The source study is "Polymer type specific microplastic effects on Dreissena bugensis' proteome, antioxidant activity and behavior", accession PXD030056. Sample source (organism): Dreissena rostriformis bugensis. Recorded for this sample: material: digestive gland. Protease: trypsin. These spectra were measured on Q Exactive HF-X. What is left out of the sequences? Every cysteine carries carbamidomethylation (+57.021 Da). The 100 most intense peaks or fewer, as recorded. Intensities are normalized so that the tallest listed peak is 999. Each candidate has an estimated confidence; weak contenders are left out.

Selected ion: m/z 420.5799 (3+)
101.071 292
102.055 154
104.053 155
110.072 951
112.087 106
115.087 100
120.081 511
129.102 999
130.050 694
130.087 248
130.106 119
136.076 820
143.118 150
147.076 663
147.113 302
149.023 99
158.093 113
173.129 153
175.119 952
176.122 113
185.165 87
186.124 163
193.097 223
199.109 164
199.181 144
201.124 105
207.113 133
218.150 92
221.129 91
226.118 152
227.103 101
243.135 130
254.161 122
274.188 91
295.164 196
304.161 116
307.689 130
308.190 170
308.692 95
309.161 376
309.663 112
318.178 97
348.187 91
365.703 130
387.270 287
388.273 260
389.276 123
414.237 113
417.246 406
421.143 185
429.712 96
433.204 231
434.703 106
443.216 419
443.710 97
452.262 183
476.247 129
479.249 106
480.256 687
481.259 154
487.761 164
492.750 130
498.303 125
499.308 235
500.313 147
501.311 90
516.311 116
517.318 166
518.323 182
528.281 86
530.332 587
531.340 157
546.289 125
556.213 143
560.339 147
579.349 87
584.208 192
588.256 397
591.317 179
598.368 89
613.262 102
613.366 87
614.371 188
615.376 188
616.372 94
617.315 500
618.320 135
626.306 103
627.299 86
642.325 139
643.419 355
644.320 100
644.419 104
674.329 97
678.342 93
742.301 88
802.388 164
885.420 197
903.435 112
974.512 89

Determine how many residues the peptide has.
Number of residues: 10.

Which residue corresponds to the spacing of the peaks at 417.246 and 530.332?
Peak-to-peak difference 113.086; matches leucine or isoleucine (L/I), residue mass 113.084.

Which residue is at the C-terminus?
R = arginine.

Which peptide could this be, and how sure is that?
RPPEHLILER
Match probability: 99%
Lower-ranked matches: none in contention

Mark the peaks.
175.119 y1, 304.161 y2, 417.246 y3, 530.332 y4, 643.419 y5, 254.161 b2, 480.256 b4, 617.315 b5, 309.161 b5^2, 365.703 b6^2, 158.093 y1-17, 452.262 a4, 102.055 E immonium, 110.072 H immonium, 112.087 R-17 immonium, 176.122 y1 iso1, 309.663 b5^2 iso1, 481.259 b4 iso1, 531.340 y4 iso1, 618.320 b5 iso1, 644.419 y5 iso1

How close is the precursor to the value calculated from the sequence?
The error is +2.6 ppm, given a calculated m/z of 420.5788.